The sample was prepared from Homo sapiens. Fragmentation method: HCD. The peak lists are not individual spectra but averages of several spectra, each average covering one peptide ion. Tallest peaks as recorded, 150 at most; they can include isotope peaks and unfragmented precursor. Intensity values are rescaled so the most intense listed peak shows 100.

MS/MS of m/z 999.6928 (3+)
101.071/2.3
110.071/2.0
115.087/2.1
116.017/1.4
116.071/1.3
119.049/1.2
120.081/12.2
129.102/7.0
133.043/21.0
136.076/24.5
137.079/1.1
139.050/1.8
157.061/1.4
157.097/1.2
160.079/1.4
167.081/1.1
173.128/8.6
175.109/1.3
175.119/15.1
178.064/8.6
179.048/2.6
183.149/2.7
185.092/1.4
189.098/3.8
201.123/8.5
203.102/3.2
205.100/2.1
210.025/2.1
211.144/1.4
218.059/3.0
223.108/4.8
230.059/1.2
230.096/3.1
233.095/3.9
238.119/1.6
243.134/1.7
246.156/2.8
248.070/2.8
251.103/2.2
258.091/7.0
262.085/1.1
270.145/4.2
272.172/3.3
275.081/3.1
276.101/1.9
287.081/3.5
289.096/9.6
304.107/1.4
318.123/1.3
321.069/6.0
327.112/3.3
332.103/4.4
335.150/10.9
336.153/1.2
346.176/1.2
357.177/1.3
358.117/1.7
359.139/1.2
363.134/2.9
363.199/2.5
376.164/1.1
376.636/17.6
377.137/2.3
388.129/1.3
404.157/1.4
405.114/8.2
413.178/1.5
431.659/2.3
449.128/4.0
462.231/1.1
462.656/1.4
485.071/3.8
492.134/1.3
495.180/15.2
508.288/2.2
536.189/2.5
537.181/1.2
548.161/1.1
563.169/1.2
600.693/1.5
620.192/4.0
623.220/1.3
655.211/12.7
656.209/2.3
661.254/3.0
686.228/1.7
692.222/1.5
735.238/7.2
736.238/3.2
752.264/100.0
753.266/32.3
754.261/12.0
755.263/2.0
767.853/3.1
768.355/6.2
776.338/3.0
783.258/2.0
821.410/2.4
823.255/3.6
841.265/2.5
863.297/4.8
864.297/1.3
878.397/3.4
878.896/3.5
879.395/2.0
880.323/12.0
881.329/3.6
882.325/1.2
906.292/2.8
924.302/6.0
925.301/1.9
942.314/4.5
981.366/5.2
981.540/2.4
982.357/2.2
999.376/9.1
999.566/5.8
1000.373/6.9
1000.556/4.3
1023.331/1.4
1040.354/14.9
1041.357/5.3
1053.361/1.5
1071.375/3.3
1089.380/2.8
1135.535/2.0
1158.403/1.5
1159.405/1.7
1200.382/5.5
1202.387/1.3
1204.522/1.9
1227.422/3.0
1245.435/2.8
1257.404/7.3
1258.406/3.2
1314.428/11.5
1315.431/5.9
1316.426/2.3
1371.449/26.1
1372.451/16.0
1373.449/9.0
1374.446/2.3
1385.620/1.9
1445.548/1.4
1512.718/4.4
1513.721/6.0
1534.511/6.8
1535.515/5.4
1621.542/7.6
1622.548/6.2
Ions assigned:
m/z 175.119: y1
m/z 335.150: y2
m/z 495.180: y3
m/z 655.211: y4
m/z 752.264: y5
m/z 376.636: y5^2
m/z 880.323: y6
m/z 1040.354: y7
m/z 1200.382: y8
m/z 600.693: y8^2
m/z 1257.404: y9
m/z 1314.428: y10
m/z 1371.449: y11
m/z 686.228: y11^2
m/z 1534.511: y12
m/z 1621.542: y13
m/z 233.095: b2
m/z 537.181: b5
m/z 841.265: b8
m/z 942.314: b9
m/z 1089.380: b10
m/z 318.123: y2-NH3
m/z 735.238: y5-NH3
m/z 863.297: y6-NH3
m/z 1023.331: y7-NH3
m/z 359.139: b4-H2O
m/z 823.255: b8-H2O
m/z 924.302: b9-H2O
m/z 1071.375: b10-H2O
m/z 1158.403: b11-H2O
m/z 1245.435: b12-H2O
m/z 1445.548: b14-H2O
m/z 205.100: a2
m/z 173.128: internal SL-CO
m/z 201.123: internal SL
m/z 218.059: internal C(+57.02)G
m/z 223.108: internal SY-CO
m/z 230.059: internal SC(+57.02)-H2O
m/z 230.096: internal PC(+57.02)-CO
m/z 248.070: internal SC(+57.02)
m/z 251.103: internal SY
m/z 258.091: internal PC(+57.02)
m/z 275.081: internal GGC(+57.02)
m/z 289.096: internal C(+57.02)Q
m/z 321.069: internal C(+57.02)C(+57.02)
m/z 332.103: internal GGGC(+57.02)
m/z 336.153: internal STF
m/z 449.128: internal C(+57.02)C(+57.02)Q
m/z 101.071: imm(Q)
m/z 120.081: imm(F)
m/z 133.043: imm(C(cam))
m/z 136.076: imm(Y)
m/z 137.079: imm(Y) iso1
m/z 377.137: y5^2 iso1
m/z 656.209: y4 iso1
m/z 736.238: y5-NH3 iso1
m/z 753.266: y5 iso1
m/z 754.261: y5 iso2
m/z 755.263: y5 iso3
m/z 864.297: y6-NH3 iso1
m/z 881.329: y6 iso1
m/z 882.325: y6 iso2
m/z 925.301: b9-H2O iso1
m/z 1041.357: y7 iso1
m/z 1159.405: b11-H2O iso1
m/z 1258.406: y9 iso1
m/z 1315.431: y10 iso1
m/z 1316.426: y10 iso2
m/z 1372.451: y11 iso1
m/z 1373.449: y11 iso2
m/z 1374.446: y11 iso3
m/z 1535.515: y12 iso1
m/z 1622.548: y13 iso1
Suggested sequence: MTGSC(+57.02)C(+57.02)GSTFSSLSYGGGC(+57.02)C(+57.02)QPC(+57.02)C(+57.02)C(+57.02)R (confidence 0.99)
Mods: carbamidomethylation on C5, carbamidomethylation on C6, carbamidomethylation on C19, carbamidomethylation on C20, carbamidomethylation on C23, carbamidomethylation on C24 and carbamidomethylation on C25
Monoisotopic mass: 2996.0567 Da
Order not fixed by the main ion series: M1-T2, G3-C5, C6-S8, S11-L13